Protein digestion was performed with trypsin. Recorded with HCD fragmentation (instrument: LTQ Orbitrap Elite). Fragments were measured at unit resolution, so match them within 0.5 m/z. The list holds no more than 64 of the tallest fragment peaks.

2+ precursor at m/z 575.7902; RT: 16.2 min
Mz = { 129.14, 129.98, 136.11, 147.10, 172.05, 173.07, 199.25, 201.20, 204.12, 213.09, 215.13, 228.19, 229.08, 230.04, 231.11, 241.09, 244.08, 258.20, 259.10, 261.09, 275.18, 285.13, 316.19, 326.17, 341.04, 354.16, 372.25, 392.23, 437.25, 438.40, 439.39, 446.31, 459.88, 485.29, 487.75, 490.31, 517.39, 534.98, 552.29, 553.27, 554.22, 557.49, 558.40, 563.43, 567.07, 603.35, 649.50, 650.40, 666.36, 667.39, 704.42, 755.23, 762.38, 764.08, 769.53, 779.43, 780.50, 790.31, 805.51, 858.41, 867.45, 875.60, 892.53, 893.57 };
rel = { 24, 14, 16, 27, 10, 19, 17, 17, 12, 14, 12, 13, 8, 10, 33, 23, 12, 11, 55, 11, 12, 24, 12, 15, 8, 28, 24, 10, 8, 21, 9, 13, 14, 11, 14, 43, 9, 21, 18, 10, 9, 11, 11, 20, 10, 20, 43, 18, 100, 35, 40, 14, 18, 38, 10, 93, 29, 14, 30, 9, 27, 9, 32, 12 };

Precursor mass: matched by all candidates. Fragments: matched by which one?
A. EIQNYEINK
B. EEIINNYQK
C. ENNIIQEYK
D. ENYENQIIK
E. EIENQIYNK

EEIINNYQK, choice B. Counting the matched b and y ions gives 5 for A, 11 for B, 5 for C, 4 for D and 4 for E.

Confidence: secure
Fragment annotation:
mz,ion
147.10,y1
275.18,y2
438.40,y3
552.29,y4
666.36,y5
779.43,y6
892.53,y7
259.10,b2
372.25,b3
485.29,b4
129.14,y1-H2O
258.20,y2-NH3
762.38,y6-NH3
241.09,b2-H2O
354.16,b3-H2O
858.41,b7-H2O
231.11,a2
567.07,parent-H2O^2+
136.11,immonium Y
667.39,y5 M+1
780.50,y6 M+1
893.57,y7 M+1